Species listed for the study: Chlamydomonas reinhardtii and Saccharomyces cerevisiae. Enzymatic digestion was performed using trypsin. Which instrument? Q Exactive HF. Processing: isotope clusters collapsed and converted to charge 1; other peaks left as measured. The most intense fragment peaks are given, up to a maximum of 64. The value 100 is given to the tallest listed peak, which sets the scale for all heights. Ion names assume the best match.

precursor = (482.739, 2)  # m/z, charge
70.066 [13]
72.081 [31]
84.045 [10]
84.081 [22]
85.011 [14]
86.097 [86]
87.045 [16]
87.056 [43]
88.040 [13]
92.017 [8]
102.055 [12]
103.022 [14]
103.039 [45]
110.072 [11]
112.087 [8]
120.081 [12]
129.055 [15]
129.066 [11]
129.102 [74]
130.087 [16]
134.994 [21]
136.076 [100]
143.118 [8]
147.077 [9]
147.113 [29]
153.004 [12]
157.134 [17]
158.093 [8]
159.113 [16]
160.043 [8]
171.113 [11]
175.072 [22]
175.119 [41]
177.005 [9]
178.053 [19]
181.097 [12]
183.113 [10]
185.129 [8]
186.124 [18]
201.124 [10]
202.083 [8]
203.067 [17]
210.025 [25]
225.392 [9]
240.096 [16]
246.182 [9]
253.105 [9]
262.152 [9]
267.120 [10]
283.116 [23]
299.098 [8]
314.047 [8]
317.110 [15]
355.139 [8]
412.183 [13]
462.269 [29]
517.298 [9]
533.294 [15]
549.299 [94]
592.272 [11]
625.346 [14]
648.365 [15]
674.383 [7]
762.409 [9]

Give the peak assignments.
y1	175.119
y2	262.152
y4	462.269
y5	549.299
y6	648.365
y7	762.409
b2	203.067
b3	317.110
y1-NH3	158.093
b3-H2O	299.098
a1	88.040
a2	175.072
imm(V)	72.081
imm(L/I)	86.097
imm(N)	87.056
imm(R-NH3)	112.087

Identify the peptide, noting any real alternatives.
DSNVSSLSR
Confidence in the match: 99%
Competing matches: none close

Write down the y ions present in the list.
y1, y2, y4, y5, y6 and y7.